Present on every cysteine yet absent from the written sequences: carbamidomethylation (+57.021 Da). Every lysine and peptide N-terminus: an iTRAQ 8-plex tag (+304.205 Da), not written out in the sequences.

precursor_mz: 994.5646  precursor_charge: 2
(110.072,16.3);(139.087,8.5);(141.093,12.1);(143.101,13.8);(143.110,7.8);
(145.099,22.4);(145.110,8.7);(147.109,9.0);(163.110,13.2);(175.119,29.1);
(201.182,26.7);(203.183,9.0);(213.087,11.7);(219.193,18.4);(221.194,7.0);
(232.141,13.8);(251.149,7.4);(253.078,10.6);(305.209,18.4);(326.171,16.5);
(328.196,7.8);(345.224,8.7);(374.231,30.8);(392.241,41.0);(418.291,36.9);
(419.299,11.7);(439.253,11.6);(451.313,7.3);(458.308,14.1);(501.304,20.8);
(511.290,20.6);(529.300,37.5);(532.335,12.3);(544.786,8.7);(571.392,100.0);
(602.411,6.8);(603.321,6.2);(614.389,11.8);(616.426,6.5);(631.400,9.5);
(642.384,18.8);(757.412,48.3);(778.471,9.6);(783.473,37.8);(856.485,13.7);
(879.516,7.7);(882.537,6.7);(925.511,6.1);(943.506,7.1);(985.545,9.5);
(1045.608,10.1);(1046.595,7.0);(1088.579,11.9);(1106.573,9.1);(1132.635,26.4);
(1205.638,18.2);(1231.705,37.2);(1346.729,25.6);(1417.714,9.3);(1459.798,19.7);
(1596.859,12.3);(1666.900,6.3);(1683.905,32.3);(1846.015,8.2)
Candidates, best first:
1. SHLDVSYVPDILIGR, probability 0.99
Explained intensity: 65% | Bond coverage: 13 of 14 | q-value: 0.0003 | Source protein: Phospholipid scramblase 1 (C7M84_012340, A0A423SZ03) | Stretches of unproven order: P9-D10
Ions assigned: 571.39 y5, 757.41 b4, 392.24 b1, 783.47 y7, 529.30 b2, 1231.71 y11, 175.12 y1, 1132.64 y10, 1346.73 y12, 501.30 a2, 511.29 b2-H2O, 1459.80 y13, 642.38 b3, 1205.64 b8, 326.17 internal PDI, 110.07 immonium H, 458.31 y4, 232.14 y2, 856.49 b5, 1596.86 y14, 1088.58 b7-H2O, 614.39 a3, 213.09 internal PD, 439.25 internal PDIL, 1045.61 y9, 985.55 parent-H2O++, 1417.71 b10, 1106.57 b7, 345.22 y3, 544.79 b7-H2O++, 328.20 y3-NH3, 251.15 internal HL, 943.51 b6, 882.54 y8, 603.32 b8++, 925.51 b6-H2O

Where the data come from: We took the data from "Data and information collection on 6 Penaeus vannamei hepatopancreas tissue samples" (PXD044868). The origin of the sample is Penaeus vannamei. Sample conditions: material: hepatopancreas; treatment: white spot syndrome virus infection; time: 12 h post infection. The proteins were cleaved with trypsin. What were the spectra measured on? Q Exactive HF.